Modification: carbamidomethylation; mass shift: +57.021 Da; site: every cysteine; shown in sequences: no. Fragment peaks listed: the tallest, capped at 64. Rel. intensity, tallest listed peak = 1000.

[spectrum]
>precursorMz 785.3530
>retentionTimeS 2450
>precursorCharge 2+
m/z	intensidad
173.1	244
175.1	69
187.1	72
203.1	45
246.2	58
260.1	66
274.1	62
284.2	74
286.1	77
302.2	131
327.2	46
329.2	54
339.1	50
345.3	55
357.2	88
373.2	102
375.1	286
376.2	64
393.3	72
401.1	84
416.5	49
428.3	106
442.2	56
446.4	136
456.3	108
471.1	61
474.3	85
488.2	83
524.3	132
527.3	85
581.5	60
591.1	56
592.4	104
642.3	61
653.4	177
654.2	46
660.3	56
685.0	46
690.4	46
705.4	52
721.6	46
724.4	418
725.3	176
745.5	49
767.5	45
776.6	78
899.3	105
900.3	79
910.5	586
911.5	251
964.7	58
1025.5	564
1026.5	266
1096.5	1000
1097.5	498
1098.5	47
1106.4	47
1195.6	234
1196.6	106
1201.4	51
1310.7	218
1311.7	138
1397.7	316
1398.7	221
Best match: TASDVADWAEMFAR
Match confidence: 0.99
PTMs: none; Calculated monoisotopic mass: 1568.6929 Da; Mass error: -1.0 ppm; Share of listed intensity explained: 76%; Bond coverage: 12 of 13; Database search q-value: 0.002; Termini: one end was not made by the enzyme; Residues whose order the peaks leave open: T1-A2
Peak identities: y1 175.1; y2 246.2; y3 393.3; y4 524.3; y5 653.4; y6 724.4; y7 910.5; y8 1025.5; y9 1096.5; y10 1195.6; y11 1310.7; y12 1397.7; b2 173.1; b3 260.1; b4 375.1; b5 474.3; b7 660.3; y12-H2O++ 690.4; b4-H2O 357.2; b5-H2O 456.3; b6-H2O 527.3; b7-H2O 642.3; a5 446.4; p-H2O++ 776.6; y5 iso1 654.2; y6 iso1 725.3; y7 iso1 911.5; y8 iso1 1026.5; y9 iso1 1097.5; y10 iso1 1196.6; y11 iso1 1311.7; y12 iso1 1398.7

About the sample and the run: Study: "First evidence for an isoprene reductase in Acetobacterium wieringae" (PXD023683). Experimental condition: organism: enrichment culture (Acetobacterium wieringae and Comamonas sp.); material: cells; medium: H2/bicarbonate minimal medium; treatment: isoprene; time: 10 days. Digestion enzyme: trypsin. The spectra come from Orbitrap Fusion Lumos, and fragmentation was by HCD. The fragment scans are low resolution (about ±0.5 m/z).